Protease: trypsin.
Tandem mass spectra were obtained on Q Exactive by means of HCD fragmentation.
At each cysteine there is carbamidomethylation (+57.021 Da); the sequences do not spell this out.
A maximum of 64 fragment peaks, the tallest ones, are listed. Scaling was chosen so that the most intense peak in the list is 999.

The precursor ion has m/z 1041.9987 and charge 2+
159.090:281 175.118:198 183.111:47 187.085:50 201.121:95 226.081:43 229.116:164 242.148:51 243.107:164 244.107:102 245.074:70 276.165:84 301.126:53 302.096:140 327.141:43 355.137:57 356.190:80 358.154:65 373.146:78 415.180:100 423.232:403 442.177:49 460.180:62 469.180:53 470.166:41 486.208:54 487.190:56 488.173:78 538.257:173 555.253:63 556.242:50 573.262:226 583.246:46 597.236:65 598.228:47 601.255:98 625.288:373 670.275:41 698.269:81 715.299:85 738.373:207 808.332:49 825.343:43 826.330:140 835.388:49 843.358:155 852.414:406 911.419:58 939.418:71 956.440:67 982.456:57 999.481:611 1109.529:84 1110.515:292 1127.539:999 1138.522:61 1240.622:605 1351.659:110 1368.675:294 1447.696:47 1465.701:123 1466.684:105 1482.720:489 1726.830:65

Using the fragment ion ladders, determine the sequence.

Taking the precursor at m/z 1041.9987 with its charge of 2+, we get a neutral mass of 2081.983 Da.

y ions, from the C-terminus, starting at water plus a proton (19.018):
y1 175.118: +156.100 = R
y2 276.165: +101.047 = T
y3 423.232: +147.067 = F
y4 538.257: +115.025 = D
y5 625.288: +87.031 = S
y6 738.373: +113.085 = L/I
y7 852.414: +114.041 = N
y8 999.481: +147.067 = F
y9 1127.539: +128.058 = Q
y10 1240.622: +113.083 = L/I
y11 1368.675: +128.053 = Q
y12 1482.720: +114.045 = N
Step from the final y ion to the whole peptide (MH+): 600.27 = a stretch of undetermined residues

b ions read from the N-terminal end; the starting point is a proton (1.007):
b2 229.116: +228.109 = a gap (could be D + L/I, or E + V, or M + P, in either order)
b? 415.180: +186.064 = a gap (could be W, or A + D, or E + G, in either order)
b? 601.255: +186.075 = W
b? 715.299: +114.044 = N
b? 843.358: +128.059 = Q
b? 956.440: +113.082 = L/I

These steps get as far as (228.109 Da)(186.064 Da)WNQLQFNLSDFTR, leaving the gaps open. L = Leu or Ile.

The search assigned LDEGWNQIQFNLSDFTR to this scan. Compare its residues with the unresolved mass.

LD weighs 228.111, for the gap of 228.109.
EG weighs 186.064, for the gap of 186.064.
Peptide mass: 2081.981 Da (calculated).

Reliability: 99%
Assignments:
y1	175.118
y2	276.165
y3	423.232
y4	538.257
y5	625.288
y6	738.373
y7	852.414
y8	999.481
y9	1127.539
y10	1240.622
y11	1368.675
y12	1482.720
b2	229.116
b4	415.180
b5	601.255
b6	715.299
b7	843.358
b8	956.440
y7-NH3	835.388
y8-NH3	982.456
y9-H2O	1109.529
y9-NH3	1110.515
y11-NH3	1351.659
y12-NH3	1465.701
b5-H2O	583.246
b6-NH3	698.269
b7-H2O	825.343
b7-NH3	826.330
b8-NH3	939.418
a2	201.121
a5	573.262
int QI	242.148
int NQ	243.107
int GW	244.107
int DE	245.074
int WN	301.126
int DEG	302.096
int EGW-H2O	355.137
int NQI	356.190
int EGW	373.146
int GWNQ	486.208
int EGWN	487.190
int DEGW	488.173
W immonium	159.090